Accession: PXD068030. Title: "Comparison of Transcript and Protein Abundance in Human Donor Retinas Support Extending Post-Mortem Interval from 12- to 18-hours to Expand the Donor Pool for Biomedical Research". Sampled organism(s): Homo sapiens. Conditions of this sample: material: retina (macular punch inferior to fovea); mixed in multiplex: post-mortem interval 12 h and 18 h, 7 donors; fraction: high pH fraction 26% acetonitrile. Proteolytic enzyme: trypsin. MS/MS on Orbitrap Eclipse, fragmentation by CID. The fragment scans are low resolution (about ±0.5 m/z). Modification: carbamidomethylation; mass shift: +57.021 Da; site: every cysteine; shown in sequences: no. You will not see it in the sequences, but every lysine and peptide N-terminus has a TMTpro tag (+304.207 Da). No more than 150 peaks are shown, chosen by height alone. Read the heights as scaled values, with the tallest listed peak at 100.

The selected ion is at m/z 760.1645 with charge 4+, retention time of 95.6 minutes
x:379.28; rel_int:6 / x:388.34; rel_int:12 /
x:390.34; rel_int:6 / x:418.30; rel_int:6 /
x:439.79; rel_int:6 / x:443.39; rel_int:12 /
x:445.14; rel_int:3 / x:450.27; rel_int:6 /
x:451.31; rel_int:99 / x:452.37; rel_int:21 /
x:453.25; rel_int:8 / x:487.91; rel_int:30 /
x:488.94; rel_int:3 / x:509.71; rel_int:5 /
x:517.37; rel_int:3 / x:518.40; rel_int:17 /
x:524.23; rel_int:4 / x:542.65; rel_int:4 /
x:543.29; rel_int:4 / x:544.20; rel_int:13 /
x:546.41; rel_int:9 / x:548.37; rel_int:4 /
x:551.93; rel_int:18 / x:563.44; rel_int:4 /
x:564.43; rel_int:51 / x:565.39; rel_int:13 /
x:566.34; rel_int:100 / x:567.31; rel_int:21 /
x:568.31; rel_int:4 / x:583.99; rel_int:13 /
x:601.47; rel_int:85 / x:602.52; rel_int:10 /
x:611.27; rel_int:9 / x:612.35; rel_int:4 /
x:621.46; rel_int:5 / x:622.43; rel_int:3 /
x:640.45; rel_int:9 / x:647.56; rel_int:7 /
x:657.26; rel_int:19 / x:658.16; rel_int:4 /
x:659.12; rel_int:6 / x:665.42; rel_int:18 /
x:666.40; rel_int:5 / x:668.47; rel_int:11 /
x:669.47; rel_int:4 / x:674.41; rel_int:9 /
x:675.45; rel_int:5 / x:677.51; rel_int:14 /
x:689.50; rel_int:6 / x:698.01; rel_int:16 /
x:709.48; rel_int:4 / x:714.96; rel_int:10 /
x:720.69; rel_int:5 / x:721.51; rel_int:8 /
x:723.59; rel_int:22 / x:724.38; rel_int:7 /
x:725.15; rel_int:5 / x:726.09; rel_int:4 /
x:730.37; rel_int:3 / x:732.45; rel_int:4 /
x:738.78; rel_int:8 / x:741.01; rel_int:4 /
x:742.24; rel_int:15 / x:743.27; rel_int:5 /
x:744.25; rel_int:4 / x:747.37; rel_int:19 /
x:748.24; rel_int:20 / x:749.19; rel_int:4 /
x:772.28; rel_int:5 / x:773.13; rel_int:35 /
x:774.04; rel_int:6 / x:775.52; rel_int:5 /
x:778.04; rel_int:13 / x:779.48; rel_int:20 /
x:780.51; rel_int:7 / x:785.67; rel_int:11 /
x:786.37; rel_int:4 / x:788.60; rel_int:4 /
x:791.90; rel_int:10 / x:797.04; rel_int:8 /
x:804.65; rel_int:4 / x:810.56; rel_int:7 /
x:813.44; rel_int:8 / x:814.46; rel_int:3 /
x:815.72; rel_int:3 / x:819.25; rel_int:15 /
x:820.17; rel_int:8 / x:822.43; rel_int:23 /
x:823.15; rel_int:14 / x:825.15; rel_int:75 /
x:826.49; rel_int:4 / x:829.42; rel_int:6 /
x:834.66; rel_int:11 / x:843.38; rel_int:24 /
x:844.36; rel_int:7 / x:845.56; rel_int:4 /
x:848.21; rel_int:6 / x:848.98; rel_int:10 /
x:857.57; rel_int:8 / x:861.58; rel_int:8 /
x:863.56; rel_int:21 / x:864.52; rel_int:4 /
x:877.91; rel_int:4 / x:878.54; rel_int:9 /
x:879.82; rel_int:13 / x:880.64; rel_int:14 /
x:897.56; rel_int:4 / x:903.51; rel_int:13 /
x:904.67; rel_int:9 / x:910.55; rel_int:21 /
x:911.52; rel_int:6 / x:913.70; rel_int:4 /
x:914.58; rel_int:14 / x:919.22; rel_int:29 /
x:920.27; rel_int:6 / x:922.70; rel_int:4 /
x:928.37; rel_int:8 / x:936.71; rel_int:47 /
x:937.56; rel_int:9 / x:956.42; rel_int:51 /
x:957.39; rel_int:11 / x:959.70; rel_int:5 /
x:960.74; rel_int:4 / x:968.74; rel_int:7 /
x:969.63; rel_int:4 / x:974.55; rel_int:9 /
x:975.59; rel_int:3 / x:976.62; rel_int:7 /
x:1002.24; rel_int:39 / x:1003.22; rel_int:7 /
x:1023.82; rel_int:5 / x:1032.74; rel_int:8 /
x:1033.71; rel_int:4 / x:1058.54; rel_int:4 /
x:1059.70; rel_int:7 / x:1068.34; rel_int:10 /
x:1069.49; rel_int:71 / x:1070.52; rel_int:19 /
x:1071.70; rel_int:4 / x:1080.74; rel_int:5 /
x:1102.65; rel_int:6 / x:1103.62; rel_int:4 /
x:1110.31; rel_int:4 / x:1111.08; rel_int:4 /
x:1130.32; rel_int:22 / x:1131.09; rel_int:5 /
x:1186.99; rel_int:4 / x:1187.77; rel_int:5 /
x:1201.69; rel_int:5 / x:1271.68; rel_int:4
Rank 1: LQQTQAQVDEVVDIMR(cit)VNVDK (prob. 70%); alternatively LQQTQAQVDEVVDIMRVN(deam)VDK (prob. 15%)
Same sequence; the site is what is uncertain.
Source protein: Vesicle-associated membrane protein 2 (VAMP2, P63027)
Species: Homo sapiens
Identified fragments, taking the likeliest candidate: b1 (418.30), y1 (451.31), y1 iso1 (452.37), b6++ (487.91), a2 or y6++ (518.40), b2 (546.41), y2 (566.34), y2 iso1 (567.31), y7++ (583.99), b8++ (601.47), y3 (665.42), y3 iso1 (666.40), b3 (674.41), b3 iso1 (675.45), y9++ (698.01), b10++ (723.59), y10++ or a4 (747.37), b11++ (773.13), b4 (775.52), y4 (779.48), y4 iso1 (780.51), b12++ (822.43), y12++ or y5-NH3 (861.58), y5 (878.54), b5 (903.51), b5 iso1 (904.67), y13++ (919.22), b14++ (936.71), b6 (974.55), b6 iso1 (975.59), b15++ (1002.24), y16++ (1068.34), b7 (1102.65), b7 iso1 (1103.62), b17++ (1130.32), b8 (1201.69)